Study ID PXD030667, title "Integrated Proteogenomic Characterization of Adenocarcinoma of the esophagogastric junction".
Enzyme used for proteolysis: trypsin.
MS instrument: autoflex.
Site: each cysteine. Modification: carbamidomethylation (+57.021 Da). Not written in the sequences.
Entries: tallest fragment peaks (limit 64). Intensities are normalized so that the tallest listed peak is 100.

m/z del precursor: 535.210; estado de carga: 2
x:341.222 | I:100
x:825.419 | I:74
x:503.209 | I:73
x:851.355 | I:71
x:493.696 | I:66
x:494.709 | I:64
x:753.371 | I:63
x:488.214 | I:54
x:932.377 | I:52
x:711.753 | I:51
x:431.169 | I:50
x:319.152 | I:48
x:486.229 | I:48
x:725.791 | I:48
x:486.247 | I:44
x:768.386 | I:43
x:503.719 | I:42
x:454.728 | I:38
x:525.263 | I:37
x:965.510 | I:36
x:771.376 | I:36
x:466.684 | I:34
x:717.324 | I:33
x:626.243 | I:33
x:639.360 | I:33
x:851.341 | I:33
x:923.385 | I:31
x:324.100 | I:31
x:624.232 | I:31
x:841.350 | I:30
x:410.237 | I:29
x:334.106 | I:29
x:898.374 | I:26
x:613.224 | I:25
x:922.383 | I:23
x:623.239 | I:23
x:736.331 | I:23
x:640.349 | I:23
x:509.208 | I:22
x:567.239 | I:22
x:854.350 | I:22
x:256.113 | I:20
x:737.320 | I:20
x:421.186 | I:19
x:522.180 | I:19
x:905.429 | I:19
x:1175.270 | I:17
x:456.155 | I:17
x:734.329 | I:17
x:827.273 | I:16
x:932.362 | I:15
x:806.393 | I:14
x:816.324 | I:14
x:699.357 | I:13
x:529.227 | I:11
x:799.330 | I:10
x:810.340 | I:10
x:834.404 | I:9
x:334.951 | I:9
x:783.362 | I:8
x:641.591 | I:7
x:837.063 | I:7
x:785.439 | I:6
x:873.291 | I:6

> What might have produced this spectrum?
M[+15.9949]ADLDS[+79.9663]PPK
Match confidence: 0.99

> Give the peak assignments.
334.11 [b3] | 341.22 [y3] | 410.24 [y4-H3PO4] | 486.23 [p-H3PO4^2+] | 525.26 [y5-H3PO4] | 623.24 [y5] | 736.33 [y6] | 753.37 [y7-H3PO4] | 851.36 [y7] | 922.38 [y8]

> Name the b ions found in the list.
b3.

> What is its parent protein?
Conserved oligomeric Golgi complex subunit 4 (COG4, Q9H9E3), residues 1 to 9.

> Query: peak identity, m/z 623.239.
m/z 623.239 is identified as y5, representing the last 5 residues (DSPPK), charge 1+.